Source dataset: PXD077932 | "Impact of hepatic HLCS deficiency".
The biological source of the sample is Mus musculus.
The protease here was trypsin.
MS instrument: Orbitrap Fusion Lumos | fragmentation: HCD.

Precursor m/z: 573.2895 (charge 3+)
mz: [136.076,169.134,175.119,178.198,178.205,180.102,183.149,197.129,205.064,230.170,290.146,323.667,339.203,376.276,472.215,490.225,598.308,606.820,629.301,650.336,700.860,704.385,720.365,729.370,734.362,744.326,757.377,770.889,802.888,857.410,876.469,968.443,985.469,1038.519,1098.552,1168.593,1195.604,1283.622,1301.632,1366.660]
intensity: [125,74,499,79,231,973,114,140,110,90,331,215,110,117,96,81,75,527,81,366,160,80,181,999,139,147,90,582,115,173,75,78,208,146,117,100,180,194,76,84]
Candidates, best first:
1. IM(ox)GTSPLQIDRAEDR: 99%
PTMs: oxidation on M2
Calculated monoisotopic mass: 1716.8465 Da
Mass error: +0.1 ppm
Intensity explained: 66%
Protein's organism: Mus musculus
Observed mass: 1716.847 Da
Stretches of unproven order: T4-S5, P6-D10
Peak identities: y1 = 175.12, b2-CH4SO = 197.13, internal M(ox)G = 205.06, y2 = 290.15, y5 2+ = 323.67, internal PLQ = 339.20, y4-H2O = 472.22, y4 = 490.23, y10-NH3 2+ = 598.31, y10 2+ = 606.82, y5-NH3 = 629.30, b12 2+ = 650.34, y12 2+ = 700.86, y13-H2O 2+ = 720.37, y13 2+ = 729.37, y6-NH3 = 744.33, y14-CH4SO 2+ = 770.89, y14 2+ = 802.89, y7-NH3 = 857.41, y8-NH3 = 985.47, y9-NH3 = 1098.55, y10-NH3 = 1195.60